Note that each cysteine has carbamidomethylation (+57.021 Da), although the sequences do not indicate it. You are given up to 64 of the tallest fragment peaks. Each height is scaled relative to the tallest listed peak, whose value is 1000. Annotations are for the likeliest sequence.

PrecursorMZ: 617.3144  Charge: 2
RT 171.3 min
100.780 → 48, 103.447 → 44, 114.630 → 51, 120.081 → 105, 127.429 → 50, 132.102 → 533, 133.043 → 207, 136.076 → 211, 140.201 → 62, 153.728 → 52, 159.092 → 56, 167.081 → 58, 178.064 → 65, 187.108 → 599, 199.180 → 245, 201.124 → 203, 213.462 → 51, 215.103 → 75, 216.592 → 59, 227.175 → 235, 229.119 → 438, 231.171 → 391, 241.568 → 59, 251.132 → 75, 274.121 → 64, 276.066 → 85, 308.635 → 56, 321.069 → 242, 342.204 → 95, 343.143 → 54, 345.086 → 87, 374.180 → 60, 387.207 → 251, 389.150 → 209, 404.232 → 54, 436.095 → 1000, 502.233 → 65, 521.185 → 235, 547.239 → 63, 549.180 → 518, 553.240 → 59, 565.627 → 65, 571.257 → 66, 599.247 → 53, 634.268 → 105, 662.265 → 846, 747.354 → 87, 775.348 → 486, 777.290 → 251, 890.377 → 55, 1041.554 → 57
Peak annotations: 132.102 y(1) +L | 231.171 y(2) +V | 227.175 b(2) +LI | 387.207 b(3) +C | 547.239 b(4) +C | 662.265 b(5) +D | 775.348 b(6) +I | 199.180 a(2) | 634.268 a(5) | 747.354 a(6) | 342.204 internal DIL | 389.150 internal CDI | 436.095 internal CCD | 502.233 internal CDIL | 549.180 internal ICCD | 133.043 C(cam) immonium
Candidates, best first:
- LICCDILDVL, 99%
Mods: only the fixed ones
Monoisotopic mass: 1232.6145 Da
Precursor error: -0.2 ppm
Bonds covered: 7 of 9
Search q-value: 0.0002
Species: Homo sapiens
Precursor neutral mass: 1232.614 Da
Residues the ladder does not order: L7-D8

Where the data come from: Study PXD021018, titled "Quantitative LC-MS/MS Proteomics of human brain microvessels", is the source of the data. Organism of origin: Homo sapiens. Recorded for this sample: material: brain microvessels; extract: tryptic peptides (FASP). Proteolysis: trypsin. Fragmentation by HCD; spectra measured on Q Exactive HF.